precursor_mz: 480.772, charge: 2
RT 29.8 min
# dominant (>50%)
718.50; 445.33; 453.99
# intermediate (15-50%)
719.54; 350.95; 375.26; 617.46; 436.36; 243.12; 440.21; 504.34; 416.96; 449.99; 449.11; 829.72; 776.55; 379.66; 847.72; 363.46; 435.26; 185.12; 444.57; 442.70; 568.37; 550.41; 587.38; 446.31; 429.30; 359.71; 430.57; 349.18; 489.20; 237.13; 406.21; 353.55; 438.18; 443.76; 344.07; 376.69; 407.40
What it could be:
1. IQ[+0.9840]TLELSR (99%)
PTMs: deamidation on Q2 | Formula: C41H73N11O15 | Monoisotopic mass: 959.5288 Da | Backbone bonds with an ion: 4 of 7 | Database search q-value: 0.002 | Protein match: Uncharacterized protein (MXAN_3953, Q1D5E0) | Observed mass: 959.529 Da
Fragment annotation: 243.12 is b2; 359.71 is y6^2; 375.26 is y3; 429.30 is a4; 504.34 is y4; 568.37 is b5-H2O; 617.46 is y5; 718.50 is y6; 719.54 is y6+i

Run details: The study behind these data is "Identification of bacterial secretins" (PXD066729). Proteolysis was carried out with trypsin. MS/MS on LTQ Orbitrap Elite, fragmentation by CID. Fragments were measured at unit resolution, so match them within 0.5 m/z.